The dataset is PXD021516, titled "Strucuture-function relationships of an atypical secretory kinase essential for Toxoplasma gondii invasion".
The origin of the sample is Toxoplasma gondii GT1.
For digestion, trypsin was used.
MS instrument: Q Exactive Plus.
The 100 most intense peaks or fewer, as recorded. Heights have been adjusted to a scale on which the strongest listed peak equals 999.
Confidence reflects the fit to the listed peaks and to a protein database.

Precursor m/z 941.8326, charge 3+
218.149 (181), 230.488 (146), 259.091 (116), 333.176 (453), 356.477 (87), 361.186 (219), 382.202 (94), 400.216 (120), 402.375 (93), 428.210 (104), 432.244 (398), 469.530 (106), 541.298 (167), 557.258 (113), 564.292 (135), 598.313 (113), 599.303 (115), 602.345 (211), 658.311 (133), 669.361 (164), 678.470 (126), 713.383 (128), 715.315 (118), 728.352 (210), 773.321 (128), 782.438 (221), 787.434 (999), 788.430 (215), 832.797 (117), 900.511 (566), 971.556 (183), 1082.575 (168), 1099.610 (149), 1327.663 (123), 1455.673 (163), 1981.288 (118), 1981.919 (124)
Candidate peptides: {"AIGDALQLSEAGAEEVAVQAIGQGIVDAK": "90%"}
PTMs: none; Chemical formula: C121H203N33O44; Theoretical neutral mass: 2822.4662 Da; Backbone bonds with an ion: 13 of 28; Taxon: Toxoplasma gondii; Neutral mass: 2822.476 Da; Order taken from the database: A1-A5, S9-E15, V16-V18, G22-Q23, G24-I25, A28-K29
Ions assigned: y2 = 218.149, internal EE = 259.091, y3 = 333.176, a5 = 400.216, b5 = 428.210, y4 = 432.244, b6 = 541.298, y6 = 602.345, b7 = 669.361, y7-NH3 = 713.383, b8 = 782.438, y8 = 787.434, y8 M+1 = 788.430, y9 = 900.511, y10 = 971.556, y11-NH3 = 1082.575, y11 = 1099.610, b15 = 1455.673